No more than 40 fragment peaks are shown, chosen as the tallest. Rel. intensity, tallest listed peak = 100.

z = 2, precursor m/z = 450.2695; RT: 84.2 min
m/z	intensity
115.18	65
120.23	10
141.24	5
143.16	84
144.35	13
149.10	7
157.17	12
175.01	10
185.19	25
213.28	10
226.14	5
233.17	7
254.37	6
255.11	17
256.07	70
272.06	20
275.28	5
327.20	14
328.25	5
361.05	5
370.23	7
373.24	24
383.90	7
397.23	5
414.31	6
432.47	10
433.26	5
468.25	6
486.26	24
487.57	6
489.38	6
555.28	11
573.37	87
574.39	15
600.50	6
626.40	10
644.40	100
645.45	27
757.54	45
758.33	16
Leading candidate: [Carbamyl]-VLASLTPR (probable, 90%)
Elemental formula: C39H70N12O12
Monoisotopic mass: 898.5236 Da
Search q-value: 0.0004
Organism: Methylorubrum extorquens
Peak annotations:
- a1, 115.18
- b1, 143.16
- y1-H2O, 157.17
- y1, 175.01
- y2-NH3, 255.11
- b2, 256.07
- y2, 272.06
- b3, 327.20
- y3, 373.24
- b4, 414.31
- y4-H2O, 468.25
- y4, 486.26
- y5-H2O, 555.28
- y5, 573.37
- y5 M+1, 574.39
- y6-H2O, 626.40
- y6, 644.40
- y6 M+1, 645.45
- y7, 757.54

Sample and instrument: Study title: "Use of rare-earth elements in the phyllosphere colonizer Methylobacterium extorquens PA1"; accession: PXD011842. This one is from Methylorubrum extorquens PA1. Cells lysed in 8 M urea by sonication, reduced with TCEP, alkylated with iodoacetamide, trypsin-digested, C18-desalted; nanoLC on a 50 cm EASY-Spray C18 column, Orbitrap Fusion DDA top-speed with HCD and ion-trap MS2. Sample conditions: strain: PA1; material: bacterial cells. Enzyme used for proteolysis: trypsin. The spectra come from Orbitrap Fusion, and fragmentation was by HCD. Fragment m/z values are accurate only to about 0.5.